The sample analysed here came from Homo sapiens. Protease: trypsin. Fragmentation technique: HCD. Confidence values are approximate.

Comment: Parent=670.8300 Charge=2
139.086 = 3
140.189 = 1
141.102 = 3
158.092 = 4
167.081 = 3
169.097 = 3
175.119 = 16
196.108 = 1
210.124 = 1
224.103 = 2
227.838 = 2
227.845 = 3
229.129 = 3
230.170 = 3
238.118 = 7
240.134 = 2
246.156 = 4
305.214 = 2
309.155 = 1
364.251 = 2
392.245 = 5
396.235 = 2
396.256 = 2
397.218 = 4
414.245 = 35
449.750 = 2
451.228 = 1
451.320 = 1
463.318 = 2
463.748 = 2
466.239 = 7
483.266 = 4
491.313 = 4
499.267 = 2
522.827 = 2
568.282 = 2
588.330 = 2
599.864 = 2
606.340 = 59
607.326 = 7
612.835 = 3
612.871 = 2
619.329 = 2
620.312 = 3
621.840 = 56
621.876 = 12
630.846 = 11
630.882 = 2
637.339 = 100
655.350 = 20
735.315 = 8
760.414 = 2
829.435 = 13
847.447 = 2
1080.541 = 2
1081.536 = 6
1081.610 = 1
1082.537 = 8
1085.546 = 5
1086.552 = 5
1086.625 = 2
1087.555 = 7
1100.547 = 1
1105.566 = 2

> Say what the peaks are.
y1 = 175.119; y2 = 246.156; y4 = 414.245; y7 = 735.315; b1 = 392.245; b2 = 491.313; b3 = 606.340; b5 = 760.414; y1-NH3 = 158.092; y2-NH3 = 229.129; y4-H2O = 396.235; y4-NH3 = 397.218; y5-H3PO4 = 483.266; y7-H3PO4 = 637.339; b3-H2O = 588.330; b6-H3PO4 = 829.435; a1 = 364.251; a2 = 463.318; parent-H3PO4²⁺ = 621.840; PA-CO internal = 141.102; PA internal = 169.097; PAA internal = 240.134; intact tag = 305.214

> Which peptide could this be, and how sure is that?
- [TMTpro]-SVDPGS[Phospho]PAAR (99%)